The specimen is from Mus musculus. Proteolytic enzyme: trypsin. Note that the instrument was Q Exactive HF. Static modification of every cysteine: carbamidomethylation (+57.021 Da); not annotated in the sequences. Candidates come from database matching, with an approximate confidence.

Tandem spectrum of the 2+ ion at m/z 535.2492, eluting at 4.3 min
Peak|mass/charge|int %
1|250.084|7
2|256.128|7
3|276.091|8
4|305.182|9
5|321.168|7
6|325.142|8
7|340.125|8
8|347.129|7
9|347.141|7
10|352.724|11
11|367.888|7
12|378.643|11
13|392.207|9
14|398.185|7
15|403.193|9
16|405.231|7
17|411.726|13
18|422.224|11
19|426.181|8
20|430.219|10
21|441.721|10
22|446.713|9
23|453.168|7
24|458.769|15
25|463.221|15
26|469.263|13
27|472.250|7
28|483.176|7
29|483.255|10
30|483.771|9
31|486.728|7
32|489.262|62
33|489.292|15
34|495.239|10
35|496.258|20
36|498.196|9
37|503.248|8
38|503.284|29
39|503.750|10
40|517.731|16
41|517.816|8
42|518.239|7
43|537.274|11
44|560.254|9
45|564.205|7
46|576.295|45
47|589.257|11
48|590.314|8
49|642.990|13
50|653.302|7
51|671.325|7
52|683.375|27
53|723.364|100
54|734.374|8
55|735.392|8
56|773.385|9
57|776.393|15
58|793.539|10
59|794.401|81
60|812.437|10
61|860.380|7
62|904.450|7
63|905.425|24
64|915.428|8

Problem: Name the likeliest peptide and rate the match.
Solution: M[Oxidation]QAFSPASSK (prob. 99%)

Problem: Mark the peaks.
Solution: 256.128 is internal-SPA; 347.141 is b3; 392.207 is y4; 403.193 is internal-AFSP; 489.262 is y5; 503.248 is p-CH4SO²⁺; 503.750 is p-CH4SO²⁺ 13C; 564.205 is b5-NH3; 576.295 is y6; 723.364 is y7; 776.393 is y8-H2O; 794.401 is y8; 904.450 is y9-H2O; 905.425 is y9-NH3

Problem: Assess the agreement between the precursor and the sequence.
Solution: The deviation from the calculated m/z of 535.2528 is -6.7 ppm.

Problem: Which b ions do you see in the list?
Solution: b3.